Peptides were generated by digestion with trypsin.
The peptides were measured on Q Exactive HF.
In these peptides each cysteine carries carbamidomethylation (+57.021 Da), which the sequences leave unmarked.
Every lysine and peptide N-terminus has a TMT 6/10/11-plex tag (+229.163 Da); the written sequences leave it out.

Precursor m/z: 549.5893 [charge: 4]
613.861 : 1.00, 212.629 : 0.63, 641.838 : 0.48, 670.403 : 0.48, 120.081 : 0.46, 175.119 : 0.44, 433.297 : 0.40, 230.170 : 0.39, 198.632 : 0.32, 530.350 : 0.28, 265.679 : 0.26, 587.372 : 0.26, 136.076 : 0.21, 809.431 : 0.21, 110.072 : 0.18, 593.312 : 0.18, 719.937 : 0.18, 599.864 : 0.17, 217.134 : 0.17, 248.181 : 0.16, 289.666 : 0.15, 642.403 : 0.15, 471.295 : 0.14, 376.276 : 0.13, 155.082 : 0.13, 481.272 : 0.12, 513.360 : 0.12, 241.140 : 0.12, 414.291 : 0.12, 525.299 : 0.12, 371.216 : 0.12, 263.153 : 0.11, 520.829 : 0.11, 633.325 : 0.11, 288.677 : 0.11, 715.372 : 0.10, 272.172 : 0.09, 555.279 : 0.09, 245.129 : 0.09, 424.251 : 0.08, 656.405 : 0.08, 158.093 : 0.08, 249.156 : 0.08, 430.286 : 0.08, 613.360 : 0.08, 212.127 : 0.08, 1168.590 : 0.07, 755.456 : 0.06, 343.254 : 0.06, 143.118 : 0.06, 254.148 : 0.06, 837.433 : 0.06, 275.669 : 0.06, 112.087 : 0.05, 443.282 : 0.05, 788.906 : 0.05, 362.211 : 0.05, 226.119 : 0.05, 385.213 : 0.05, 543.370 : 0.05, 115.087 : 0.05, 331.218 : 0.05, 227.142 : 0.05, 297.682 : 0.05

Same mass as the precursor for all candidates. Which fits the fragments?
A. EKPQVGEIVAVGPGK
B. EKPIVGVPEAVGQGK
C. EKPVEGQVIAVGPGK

A, namely EKPQVGEIVAVGPGK. How many b and y ions does each candidate match? 11 for A, 2 for B and 8 for C.

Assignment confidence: 99%
Peaks accounted for: 613.861 = b7^2, 670.403 = b8^2, 433.297 = y2, 230.170 = tag ion, 530.350 = y3, 265.679 = y3^2, 587.372 = y4, 719.937 = b9^2, 471.295 = b4^2, 376.276 = y1, 520.829 = b5^2, 755.456 = b10^2, 254.148 = int. VGP, 331.218 = a1